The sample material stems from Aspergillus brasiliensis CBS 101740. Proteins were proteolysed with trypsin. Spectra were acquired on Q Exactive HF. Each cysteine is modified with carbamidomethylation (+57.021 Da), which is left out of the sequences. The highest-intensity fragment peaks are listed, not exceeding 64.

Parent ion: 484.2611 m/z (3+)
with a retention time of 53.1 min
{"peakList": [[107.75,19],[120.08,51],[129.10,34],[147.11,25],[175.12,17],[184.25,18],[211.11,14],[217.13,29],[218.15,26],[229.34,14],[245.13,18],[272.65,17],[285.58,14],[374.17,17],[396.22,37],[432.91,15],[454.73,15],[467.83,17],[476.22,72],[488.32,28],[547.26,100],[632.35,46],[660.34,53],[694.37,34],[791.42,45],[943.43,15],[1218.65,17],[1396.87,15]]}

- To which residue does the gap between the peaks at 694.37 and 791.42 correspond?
  Measured gap 97.05 versus residue mass 97.05: a match to proline (P).

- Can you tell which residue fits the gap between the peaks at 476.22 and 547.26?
  Spacing 71.04 -> alanine (A), residue mass 71.04.

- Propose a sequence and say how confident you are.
  #1 FRGDALPFESLAK (prob. 0.99)

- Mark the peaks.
  120.08 is immonium F, 129.10 is y1-H2O, 147.11 is y1, 217.13 is internal-PF-CO, 218.15 is y2, 245.13 is internal-PF, 374.17 is internal-PFE, 396.22 is y7++, 476.22 is b4, 547.26 is b5, 632.35 is a6, 660.34 is b6, 694.37 is y6, 791.42 is y7

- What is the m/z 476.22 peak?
  That's b4 at m/z 476.22, in other words the first 4 residues (FRGD), charge 1+.

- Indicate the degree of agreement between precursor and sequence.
  The expected m/z is 484.2611, making the error -0.1 ppm.